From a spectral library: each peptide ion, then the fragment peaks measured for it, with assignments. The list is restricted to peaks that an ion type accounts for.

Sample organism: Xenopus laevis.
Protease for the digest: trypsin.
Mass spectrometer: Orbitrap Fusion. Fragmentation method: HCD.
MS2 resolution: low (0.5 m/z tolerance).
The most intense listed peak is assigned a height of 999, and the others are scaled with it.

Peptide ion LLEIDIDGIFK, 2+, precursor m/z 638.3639
120.2   329 (imm. F), 129.1   332 (y1-H2O), 199.2   999 (a2), 227.2   577 (b2), 294.1   312 (y2), 356.2   247 (b3), 464.2   288 (y4), 465.2   106 (y4 M+1)
579.2   204 (y5), 692.3   205 (y6), 807.4   340 (y7), 808.4   132 (y7 M+1), 920.4   377 (y8), 921.5   174 (y8 M+1), 1049.5   617 (y9), 1050.4   388 (y9 M+1)
1162.6   113 (y10), 1163.6   49 (y10 M+1)
Match confidence: 99%

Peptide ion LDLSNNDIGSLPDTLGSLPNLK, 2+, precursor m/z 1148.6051
129.1   41 (y1-H2O), 147.1   23 (y1), 201.2   41 (a2), 229.1   72 (b2), 260.2   50 (y2), 325.2   68 (b3-NH3), 342.2   60 (b3), 374.2   37 (y3)
429.2   56 (b4), 454.2   49 (y4-NH3), 471.3   758 (y4), 472.2   123 (y4 M+1), 526.2   58 (b5-NH3), 584.3   143 (y5), 640.3   67 (b6-NH3), 657.3   68 (b6)
671.3   72 (y6), 728.4   256 (y7), 729.4   73 (y7 M+1), 755.2   146 (b7-NH3), 772.3   165 (b7), 841.4   103 (y8), 868.3   96 (b8-NH3), 885.4   62 (b8)
924.4   47 (b9-H2O), 942.5   168 (y9 or b9), 1011.5   55 (b10-H2O), 1029.5   31 (b10), 1057.5   51 (y10), 1125.5   46 (b11-NH3), 1136.6   50 (y11-H2O), 1154.6   999 (y11)
1155.7   512 (y11 M+1), 1267.7   162 (y12), 1268.6   98 (y12 M+1), 1354.8   137 (y13), 1355.8   75 (y13 M+1), 1393.7   47 (y14-H2O), 1411.8   509 (y14), 1412.7   358 (y14 M+1)
1524.8   105 (y15), 1525.8   68 (y15 M+1), 1639.9   37 (y16), 1736.9   13 (y17-NH3), 1754.0   23 (y17), 1754.9   12 (y17 M+1), 1867.9   11 (y18)
Match confidence: 99%

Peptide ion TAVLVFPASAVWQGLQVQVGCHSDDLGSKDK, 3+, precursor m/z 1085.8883
120.2   146 (imm. F), 129.1   251 (y1-H2O), 173.1   510 (b2), 244.3   186 (a3 or y2-H2O), 272.1   801 (b3), 367.2   232 (b4-H2O), 385.2   605 (b4), 466.3   130 (b5-H2O)
484.3   205 (b5), 613.4   121 (b6-H2O), 647.3   172 (y6), 762.4   111 (y7), 877.4   173 (y8), 1069.2   176 (b21-H2O^2), 1100.7   244 (y20^2), 1101.5   298 (y10)
1185.8   190 (y22^2), 1229.0   139 (y23^2), 1261.5   200 (y12), 1305.3   187 (b25^2), 1313.4   999 (y25^2), 1716.0   60 (y16), 1885.9   42 (y18), 1886.9   47 (y18 M+1)
Match confidence: 99%

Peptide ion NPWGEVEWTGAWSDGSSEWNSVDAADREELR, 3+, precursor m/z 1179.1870
159.1   479 (imm. W), 175.1   106 (y1), 270.2   84 (y2-H2O), 288.1   240 (y2), 380.1   122 (b3-H2O), 381.2   248 (b3-NH3), 398.1   286 (b3), 480.3   266 (y8^2)
556.2   104 (a5), 584.3   134 (b5), 630.7   78 (y11^2), 666.3   105 (b6-NH3), 683.2   132 (b6), 702.3   163 (y5), 795.4   91 (b7-NH3), 812.3   109 (b7)
959.5   347 (y8), 961.1   999 (y17^2), 998.5   101 (b8), 1155.1   413 (y20^2), 1173.7   566 (y10), 1219.3   898 (y22^2), 1269.7   599 (y23^2), 1362.8   572 (y24^2)
1427.4   412 (y25^2), 1467.8   124 (y26-H2O^2), 1541.6   136 (y27^2), 1569.9   498 (y28^2), 1662.9   97 (y29^2)
Match confidence: 99%

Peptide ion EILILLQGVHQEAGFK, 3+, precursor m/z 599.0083
129.2   405 (y1-H2O), 147.1   282 (y1), 215.2   999 (a2), 243.1   331 (b2), 338.2   139 (b3-H2O), 340.3   165 (y6^2), 351.3   98 (y3), 356.2   209 (b3)
408.8   179 (y7^2), 422.2   200 (y4), 451.2   135 (b4-H2O), 486.6   201 (y9^2), 542.0   435 (y10-H2O^2), 551.1   221 (y5 or y10^2), 607.5   469 (y11^2), 663.9   579 (y12^2)
679.4   117 (y6), 720.4   232 (y13^2), 816.4   280 (y7), 817.4   125 (y7 M+1), 915.4   93 (y8), 972.4   467 (y9), 973.5   134 (y9 M+1), 1082.5   60 (y10-H2O)
1083.5   263 (y10-NH3), 1100.6   138 (y10), 1101.5   111 (y10 M+1), 1213.6   89 (y11), 1214.6   58 (y11 M+1), 1326.7   78 (y12), 1327.7   30 (y12 M+1)
Match confidence: 99%

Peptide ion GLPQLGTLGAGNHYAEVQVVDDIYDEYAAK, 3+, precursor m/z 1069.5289
129.1   254 (y1-H2O), 136.0   240 (imm. Y), 143.1   343 (a2), 147.1   256 (y1), 171.2   363 (b2), 289.2   257 (y3), 368.1   333 (a4), 396.1   312 (b4)
452.3   459 (y4), 581.2   384 (y5), 649.3   388 (b7-H2O), 696.5   445 (y6), 762.3   357 (b8-H2O), 809.9   413 (y22^3), 859.3   727 (y7), 904.1   849 (b18^2)
1064.9   635 (y18^2), 1202.5   724 (y10), 1270.9   686 (y23^2), 1301.4   999 (y11), 1302.6   677 (y11 M+1), 1349.9   889 (y25^2), 1400.6   251 (y12), 1406.1   472 (y26^2)
1627.6   133 (y14)
Match confidence: 98%